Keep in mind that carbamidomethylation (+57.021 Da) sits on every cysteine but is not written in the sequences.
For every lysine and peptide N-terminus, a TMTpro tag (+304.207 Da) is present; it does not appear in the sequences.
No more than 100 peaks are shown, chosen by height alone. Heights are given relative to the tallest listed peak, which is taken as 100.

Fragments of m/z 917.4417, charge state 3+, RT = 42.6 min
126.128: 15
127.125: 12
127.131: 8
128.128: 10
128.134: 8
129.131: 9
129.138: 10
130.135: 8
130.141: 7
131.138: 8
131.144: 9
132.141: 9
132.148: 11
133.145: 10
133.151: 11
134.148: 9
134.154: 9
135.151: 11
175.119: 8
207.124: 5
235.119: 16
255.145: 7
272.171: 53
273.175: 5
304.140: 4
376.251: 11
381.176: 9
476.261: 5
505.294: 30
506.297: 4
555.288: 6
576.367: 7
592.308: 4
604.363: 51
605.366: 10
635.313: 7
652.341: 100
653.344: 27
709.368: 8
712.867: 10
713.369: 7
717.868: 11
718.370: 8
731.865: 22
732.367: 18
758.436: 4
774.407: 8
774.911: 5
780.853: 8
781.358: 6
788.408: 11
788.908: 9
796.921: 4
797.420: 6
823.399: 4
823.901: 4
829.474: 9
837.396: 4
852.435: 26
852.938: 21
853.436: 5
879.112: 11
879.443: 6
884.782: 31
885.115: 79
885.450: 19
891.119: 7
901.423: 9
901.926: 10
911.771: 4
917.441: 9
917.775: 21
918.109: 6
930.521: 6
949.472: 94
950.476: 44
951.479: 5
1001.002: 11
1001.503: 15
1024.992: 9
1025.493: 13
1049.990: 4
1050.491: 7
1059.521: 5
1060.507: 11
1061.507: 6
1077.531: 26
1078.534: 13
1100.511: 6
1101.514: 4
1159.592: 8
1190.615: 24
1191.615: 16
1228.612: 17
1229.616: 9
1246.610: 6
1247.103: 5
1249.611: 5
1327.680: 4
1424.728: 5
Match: AEVPGATGGDS[+79.9663]PHLQPAEPPGEPR
Match probability: 99%
Next best: none
Modifications: phosphorylation on S11 | Elemental formula: C109[13C]7H182N31[15N]2O42P | Intensity explained: 88% | Bond coverage: 16 of 23 | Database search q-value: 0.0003 | Source protein: Myelin expression factor 2 (MYEF2, Q9P2K5) | Residues: 7-30
Marked peaks: y6 at 652.341, y9 at 949.472, precursor-H3PO4+++ isotope at 885.115, y2 at 272.171, b3 at 604.363, y9 isotope at 950.476, precursor-H3PO4+++ at 884.782, b2 at 505.294, y6 isotope at 653.344, y10 at 1077.531, y11 at 1190.615, b13-H3PO4++ at 731.865, precursor+++ isotope at 917.775, precursor-H3PO4+++ 2nd isotope at 885.450, b13-H3PO4++ isotope at 732.367, b11-H3PO4 at 1228.612, y11 isotope at 1191.615, internal PH at 235.119, tag reporter at 126.128, b18-H3PO4++ isotope at 1001.503, y21-H3PO4++ isotope at 1025.493, y10 isotope at 1078.534, tag reporter at 127.125, tag reporter at 135.151, tag reporter at 132.148, b18-H3PO4++ at 1001.002, y10-NH3 at 1060.507, b14-H3PO4++ at 788.408, tag reporter at 133.151, b1 at 376.251, b15++ isotope at 901.926, tag reporter at 133.145, b3 isotope at 605.366, tag reporter at 128.128, y13++ at 712.867, tag reporter at 129.138, tag reporter at 132.141, tag reporter at 134.148, b15++ at 901.423, y21-H3PO4++ at 1024.992, tag reporter at 134.154, b11-H3PO4 isotope at 1229.616, tag reporter at 131.144, b14-H3PO4++ isotope at 788.908, internal EPPG at 381.176, tag reporter at 129.131, precursor+++ at 917.441, b6 at 829.474, tag reporter at 130.135, y1 at 175.119, tag reporter at 128.134, b13++ at 780.853, tag reporter at 127.131, b10 at 1159.592, tag reporter at 131.138, a3 at 576.367, y2-NH3 at 255.145, y13++ isotope at 713.369, tag reporter at 130.141, y6-NH3 at 635.313, b18++ isotope at 1050.491, y5 at 555.288, y10-NH3 isotope at 1061.507, b13++ isotope at 781.358, b7 at 930.521, precursor+++ 2nd isotope at 918.109, y10-H2O at 1059.521, y2 isotope at 273.175, y13 at 1424.728, internal PHLQ at 476.261, internal PH-CO at 207.124, y9 2nd isotope at 951.479, b2 isotope at 506.297, b14++ at 837.396, y12 at 1327.680, b18++ at 1049.990, precursor-NH3+++ at 911.771, b5 at 758.436

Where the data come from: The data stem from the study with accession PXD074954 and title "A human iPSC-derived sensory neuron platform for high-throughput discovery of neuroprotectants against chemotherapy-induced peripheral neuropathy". The sample derives from Homo sapiens. SDS lysis, reduction/alkylation, methanol/chloroform precipitation, Lys-C/trypsin digestion, Fe-NTA phosphopeptide enrichment, TMTpro 18plex labelling, high-pH reversed-phase fractionation into 24 fractions, LC-MS/MS on Orbitrap Ascend. The sample: run type: fraction series; extract: Fe-NTA phosphopeptide enrichment; fraction: 7. Proteins were proteolysed with trypsin. The measurements used Orbitrap Ascend as the mass spectrometer and HCD for fragmentation.